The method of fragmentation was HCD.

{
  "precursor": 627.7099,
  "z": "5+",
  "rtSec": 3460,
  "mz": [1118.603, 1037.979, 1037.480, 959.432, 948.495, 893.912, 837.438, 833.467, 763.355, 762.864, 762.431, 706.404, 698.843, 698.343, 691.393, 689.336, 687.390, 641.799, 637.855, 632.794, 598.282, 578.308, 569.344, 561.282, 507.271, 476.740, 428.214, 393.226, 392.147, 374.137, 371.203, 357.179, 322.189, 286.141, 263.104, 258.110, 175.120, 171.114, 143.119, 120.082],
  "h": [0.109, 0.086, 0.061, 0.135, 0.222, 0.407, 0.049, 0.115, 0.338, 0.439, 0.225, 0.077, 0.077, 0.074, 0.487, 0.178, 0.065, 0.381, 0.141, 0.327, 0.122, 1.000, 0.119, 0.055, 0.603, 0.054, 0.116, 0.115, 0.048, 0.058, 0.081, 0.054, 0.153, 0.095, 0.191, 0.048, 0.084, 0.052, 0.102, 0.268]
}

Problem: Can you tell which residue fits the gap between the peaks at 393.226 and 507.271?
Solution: They sit 114.045 apart, and that matches asparagine (N) (residue mass 114.043).

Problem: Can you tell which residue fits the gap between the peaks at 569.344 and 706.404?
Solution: The gap comes to 137.060. The residue that fits is histidine (H), residue mass 137.059.

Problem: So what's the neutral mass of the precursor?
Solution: Taking the proton mass 1.00728 off the m/z and then multiplying by 5 gives 3133.513 Da.

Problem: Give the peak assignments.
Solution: [(175.120, "y1+"), (322.189, "y2+"), (393.226, "y3+"), (507.271, "y4+"), (578.308, "y5+"), (691.393, "y6+"), (762.431, "y7+"), (833.467, "y8+"), (948.495, "y9+"), (1118.603, "y11+"), (371.203, "b3+"), (569.344, "b5+"), (706.404, "b6+"), (837.438, "b7+"), (476.740, "b8++"), (598.282, "b10++"), (641.799, "b11++"), (698.343, "b12++"), (762.864, "b13++"), (893.912, "b15++"), (959.432, "b16++"), (1037.480, "b18++"), (561.282, "y5-NH3+"), (632.794, "b11-H2O++"), (689.336, "b12-H2O++"), (143.119, "internal-GI-CO"), (171.114, "internal-GI"), (258.110, "internal-DAA"), (263.104, "internal-FD"), (286.141, "internal-GID"), (357.179, "internal-GIDA"), (374.137, "internal-EFD-H2O"), (392.147, "internal-EFD"), (120.082, "imm(F)"), (698.843, "b12++ isotope"), (1037.979, "b18++ isotope")]

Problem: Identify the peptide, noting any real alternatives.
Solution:
* RVDVVHMDENSLEFDMVGIDAAIANAFR (99%)

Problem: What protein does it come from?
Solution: DNA-directed RNA polymerases I and III subunit RPAC1 (POLR1C, O15160), residues 50 to 77.

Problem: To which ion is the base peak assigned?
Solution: It is y5+ at m/z 578.308: the last 5 residues (ANAFR), charge 1+.

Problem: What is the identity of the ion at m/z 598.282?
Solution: At m/z 598.282 the ion is b10++, which denotes the first 10 residues (RVDVVHMDEN), charge 2+.